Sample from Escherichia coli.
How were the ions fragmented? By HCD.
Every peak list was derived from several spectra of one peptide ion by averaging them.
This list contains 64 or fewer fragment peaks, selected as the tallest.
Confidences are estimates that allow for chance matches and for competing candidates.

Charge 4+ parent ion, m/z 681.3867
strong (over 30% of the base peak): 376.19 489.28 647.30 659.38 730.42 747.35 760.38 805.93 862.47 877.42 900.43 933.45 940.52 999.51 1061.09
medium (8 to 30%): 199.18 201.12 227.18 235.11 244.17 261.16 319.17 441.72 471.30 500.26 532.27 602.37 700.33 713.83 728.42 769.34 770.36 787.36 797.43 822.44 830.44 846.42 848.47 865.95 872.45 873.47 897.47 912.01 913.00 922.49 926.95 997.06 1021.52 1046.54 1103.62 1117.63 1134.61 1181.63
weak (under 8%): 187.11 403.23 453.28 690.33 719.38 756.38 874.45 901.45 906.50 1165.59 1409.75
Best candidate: KGTIAPFDLEVRPGEIVGLAGLLGSGR
Posterior probability: 0.90
Close rivals: none found
Modifications: none; Chemical formula: C122H204N34O36; Monoisotopic mass: 2721.5177 Da; Bonds covered: 12 of 26; Protein: Galactofuranose transporter ATP-binding protein YtfR (ytfR, Q6BEX0); Residues: 273-299; Species: Escherichia coli
Annotated peaks:
mz,ion
199.18,internal LL-CO
227.18,internal LL
319.17,y(3)
376.19,y(4)
453.28,b(5)-H2O
471.30,b(5)
489.28,y(5)
602.37,y(6)
659.38,y(7)
730.42,y(8)
805.93,b(15)^2
830.44,b(8)
862.47,b(16)^2
912.01,b(17)^2
940.52,b(18)^2
997.06,b(19)^2
1061.09,b(21)^2
1117.63,b(22)^2